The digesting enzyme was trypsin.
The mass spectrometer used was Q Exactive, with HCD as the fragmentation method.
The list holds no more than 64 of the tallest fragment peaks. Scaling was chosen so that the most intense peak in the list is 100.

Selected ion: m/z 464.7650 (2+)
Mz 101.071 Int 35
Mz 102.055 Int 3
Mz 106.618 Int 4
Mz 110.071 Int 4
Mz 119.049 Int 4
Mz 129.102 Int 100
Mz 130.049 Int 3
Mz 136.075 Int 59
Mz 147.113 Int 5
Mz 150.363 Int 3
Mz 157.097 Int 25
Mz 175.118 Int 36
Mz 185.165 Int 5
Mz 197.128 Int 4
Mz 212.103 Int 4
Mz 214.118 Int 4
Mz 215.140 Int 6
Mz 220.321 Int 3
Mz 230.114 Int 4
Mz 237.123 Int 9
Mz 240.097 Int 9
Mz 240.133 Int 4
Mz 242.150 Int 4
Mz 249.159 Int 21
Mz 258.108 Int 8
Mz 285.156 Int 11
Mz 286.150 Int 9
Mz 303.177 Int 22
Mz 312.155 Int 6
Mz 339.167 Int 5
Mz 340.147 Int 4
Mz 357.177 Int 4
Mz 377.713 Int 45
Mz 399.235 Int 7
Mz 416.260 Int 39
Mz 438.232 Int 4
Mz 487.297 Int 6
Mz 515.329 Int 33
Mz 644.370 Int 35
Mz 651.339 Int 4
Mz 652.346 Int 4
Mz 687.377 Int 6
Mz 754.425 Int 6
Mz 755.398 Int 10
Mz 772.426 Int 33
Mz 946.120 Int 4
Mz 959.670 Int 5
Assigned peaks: {"175.118": "y1 +R", "303.177": "y2 +Q", "416.260": "y3 +L", "515.329": "y4 +V", "644.370": "y5 +E", "772.426": "y6 +Q", "157.097": "b2 +GV", "285.156": "b3 +Q", "286.150": "y2-NH3", "399.235": "y3-NH3", "754.425": "y6-H2O", "755.398": "y6-NH3", "377.713": "y6-H2O^2+", "129.102": "a2", "230.114": "int QE-CO", "240.097": "int QE-H2O", "242.150": "int LQ", "258.108": "int QE", "339.167": "int VQE-H2O", "357.177": "int VQE", "101.071": "immonium Q", "102.055": "immonium E"}
Ranked matches: {"GVQEVLQR": "confident"}
Modified residues: none
Formula: C39H69N13O13
Observed mass: 927.515 Da
Order not fixed by the main ion series: G1-V2